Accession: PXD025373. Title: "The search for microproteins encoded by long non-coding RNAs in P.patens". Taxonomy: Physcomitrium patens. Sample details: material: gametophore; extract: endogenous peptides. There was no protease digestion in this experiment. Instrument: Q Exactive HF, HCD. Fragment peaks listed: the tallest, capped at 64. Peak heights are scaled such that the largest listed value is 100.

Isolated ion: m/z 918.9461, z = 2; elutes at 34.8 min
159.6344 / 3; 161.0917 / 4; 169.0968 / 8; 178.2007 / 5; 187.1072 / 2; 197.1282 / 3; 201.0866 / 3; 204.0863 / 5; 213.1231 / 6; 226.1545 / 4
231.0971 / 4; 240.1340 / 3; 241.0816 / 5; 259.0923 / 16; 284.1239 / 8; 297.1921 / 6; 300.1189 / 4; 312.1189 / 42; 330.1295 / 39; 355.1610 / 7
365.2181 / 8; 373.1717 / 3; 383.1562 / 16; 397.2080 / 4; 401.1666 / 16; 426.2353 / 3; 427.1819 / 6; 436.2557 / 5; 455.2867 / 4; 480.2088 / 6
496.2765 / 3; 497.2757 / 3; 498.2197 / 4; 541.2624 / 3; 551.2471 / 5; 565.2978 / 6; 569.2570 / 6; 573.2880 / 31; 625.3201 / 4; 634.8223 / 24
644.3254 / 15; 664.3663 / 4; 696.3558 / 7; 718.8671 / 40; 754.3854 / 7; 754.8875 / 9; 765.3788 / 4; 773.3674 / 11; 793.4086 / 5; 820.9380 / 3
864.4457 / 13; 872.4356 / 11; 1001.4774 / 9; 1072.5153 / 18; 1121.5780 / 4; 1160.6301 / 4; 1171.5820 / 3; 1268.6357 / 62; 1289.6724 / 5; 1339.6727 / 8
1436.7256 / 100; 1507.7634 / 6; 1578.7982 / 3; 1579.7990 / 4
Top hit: EEAAPAPVAEVEAPKAEE
Posterior probability: 0.99
Close rivals: -
Calculated mass: 1835.8789 Da
Cleavages seen: 12 of 17
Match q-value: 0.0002
Observed mass: 1835.878 Da
Order not shown by the fragments: P14-E18
Identified fragments:
1436.73 y14+
1268.64 y12+
312.12 b3-H2O+
718.87 y14++
330.13 b3+
573.29 y5+
634.82 y12++
1072.52 y10+
401.17 b4+
259.09 b2+
383.16 b4-H2O+
644.33 y6+
872.44 y8+
773.37 y7+
754.89 y15++ isotope
1001.48 y9+
169.10 internal AP
365.22 internal PAPV
1339.67 y13+
754.39 y15++
569.26 b6+
1507.76 y15+
565.30 internal PAPVAE
480.21 b5-H2O+
297.19 internal APK
436.26 internal PAPVA
241.08 b2-H2O+
551.25 b6-H2O+
397.21 internal PVAE
231.10 a2+
498.22 b5+
625.32 internal PVAEVE
1579.80 y16+ isotope
226.15 internal PK
765.38 b8+
197.13 internal PV
1171.58 y11+
373.17 a4+
201.09 internal EA
240.13 internal AAP
426.24 internal EAPK
1578.80 y16+
496.28 internal PVAEV
541.26 a6+